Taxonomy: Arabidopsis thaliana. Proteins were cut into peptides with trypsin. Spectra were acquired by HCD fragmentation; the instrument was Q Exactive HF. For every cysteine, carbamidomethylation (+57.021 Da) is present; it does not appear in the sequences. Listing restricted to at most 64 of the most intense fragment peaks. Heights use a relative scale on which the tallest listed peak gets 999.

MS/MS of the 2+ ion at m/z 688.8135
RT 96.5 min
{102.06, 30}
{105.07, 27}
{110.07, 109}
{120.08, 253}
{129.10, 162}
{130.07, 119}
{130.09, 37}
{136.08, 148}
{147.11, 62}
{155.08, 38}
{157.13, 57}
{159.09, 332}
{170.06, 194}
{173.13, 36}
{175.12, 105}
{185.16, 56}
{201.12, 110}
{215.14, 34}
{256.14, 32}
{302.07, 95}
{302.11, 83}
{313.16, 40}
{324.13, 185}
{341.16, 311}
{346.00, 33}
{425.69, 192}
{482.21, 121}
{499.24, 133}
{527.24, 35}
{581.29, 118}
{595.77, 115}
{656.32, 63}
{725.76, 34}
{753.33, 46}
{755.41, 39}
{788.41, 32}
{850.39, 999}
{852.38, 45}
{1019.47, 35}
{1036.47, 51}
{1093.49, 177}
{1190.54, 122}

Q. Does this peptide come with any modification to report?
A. No.

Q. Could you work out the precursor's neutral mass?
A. 1375.612 Da [(m/z − 1.00728) × 2].

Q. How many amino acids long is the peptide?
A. 11 residues.

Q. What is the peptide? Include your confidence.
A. WPGWPGDCVFR (confidence 99%)

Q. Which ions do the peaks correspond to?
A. 850.39 is y7+; 159.09 is W immonium; 341.16 is b3+; 120.08 is F immonium; 425.69 is y7++; 1093.49 is y9+; 499.24 is a4+; 1190.54 is y10+; 581.29 is y4+; 595.77 is y10++; 175.12 is y1+; 1036.47 is y8+; 753.33 is y6+; 155.08 is int. PG; 527.24 is b4+; 256.14 is a2+

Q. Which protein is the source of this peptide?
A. RNA-binding KH domain-containing protein PEPPER (PEP, Q9SZH4), residues 67 to 77 (other genes whose proteins hold it: 3).

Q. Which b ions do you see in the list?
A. b3 and b4.

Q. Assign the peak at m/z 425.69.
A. The peak at m/z 425.69 is assigned to y7++, which represents the last 7 residues (PGDCVFR), charge 2+.